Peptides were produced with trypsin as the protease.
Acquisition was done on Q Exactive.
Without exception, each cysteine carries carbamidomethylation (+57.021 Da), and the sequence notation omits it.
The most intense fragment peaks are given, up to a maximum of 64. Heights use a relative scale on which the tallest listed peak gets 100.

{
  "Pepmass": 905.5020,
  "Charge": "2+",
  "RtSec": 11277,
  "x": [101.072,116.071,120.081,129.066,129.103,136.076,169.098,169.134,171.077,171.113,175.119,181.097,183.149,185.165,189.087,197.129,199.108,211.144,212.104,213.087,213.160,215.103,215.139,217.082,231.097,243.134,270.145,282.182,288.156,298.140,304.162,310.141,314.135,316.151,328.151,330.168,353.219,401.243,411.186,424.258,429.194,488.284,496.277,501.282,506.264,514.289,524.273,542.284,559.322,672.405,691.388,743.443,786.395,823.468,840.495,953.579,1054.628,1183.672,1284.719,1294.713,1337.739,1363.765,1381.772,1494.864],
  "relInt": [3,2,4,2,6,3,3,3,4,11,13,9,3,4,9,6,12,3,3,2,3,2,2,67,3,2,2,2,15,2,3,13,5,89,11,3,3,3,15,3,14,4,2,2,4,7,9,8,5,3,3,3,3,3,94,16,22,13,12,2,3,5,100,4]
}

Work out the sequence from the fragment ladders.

From precursor m/z 905.5020 and charge 2+, the neutral mass comes to 1808.989 Da.

From a start of water plus a proton (19.018), the y ions read from the C-terminal end:
y1 175.119: +156.101 = R
y2 304.162: +129.043 = E
y4 488.284: +184.122 = a mass that would fit A + L/I
y5 559.322: +71.038 = A
y6 672.405: +113.083 = L/I
y7 743.443: +71.038 = A
y8 840.495: +97.052 = P
y9 953.579: +113.084 = L/I
y10 1054.628: +101.049 = T
y11 1183.672: +129.044 = E
y12 1284.719: +101.047 = T
y13 1381.772: +97.053 = P
y14 1494.864: +113.092 = L/I
Gap from the last y ion to MH+: 315.13 = a mass that would fit E + W

b ions read from the N-terminal end; the starting point is a proton (1.007):
b2 217.082: +216.075 = a mass that would fit D + T, or E + S
b3 316.151: +99.069 = V

What the steps support is [gap 216.075]VLPTETLPALA[gap 184.122]ER; they leave the rest open. L stands for leucine or isoleucine, which have the same mass.

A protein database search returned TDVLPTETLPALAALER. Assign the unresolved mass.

TD accounts for the 216.075 gap (calc. 216.075).
AL accounts for the 184.122 gap (calc. 184.121).
The whole peptide comes to 1808.988 Da, against 1808.989 measured.

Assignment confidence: confident
Marked peaks:
- 175.12: y1
- 304.16: y2
- 488.28: y4
- 559.32: y5
- 672.41: y6
- 743.44: y7
- 840.50: y8
- 953.58: y9
- 1054.63: y10
- 1183.67: y11
- 1284.72: y12
- 1381.77: y13
- 691.39: y13++
- 1494.86: y14
- 217.08: b2
- 316.15: b3
- 823.47: y8-NH3
- 1363.77: y13-H2O
- 298.14: b3-H2O
- 189.09: a2
- 288.16: a3
- 169.10: PA internal
- 171.11: PT-CO internal
- 181.10: PT-H2O internal
- 183.15: LP-CO internal
- 185.17: VL-CO internal
- 197.13: TL-H2O internal
- 199.11: PT internal
- 211.14: LP internal
- 213.09: TE-H2O internal
- 213.16: VL internal
- 215.10: DV internal
- 215.14: TL internal
- 231.10: TE internal
- 243.13: LE internal
- 282.18: LPA internal
- 310.14: PTE-H2O internal
- 328.15: PTE internal
- 353.22: PALA internal
- 424.26: PALAA internal
- 542.28: PTETL internal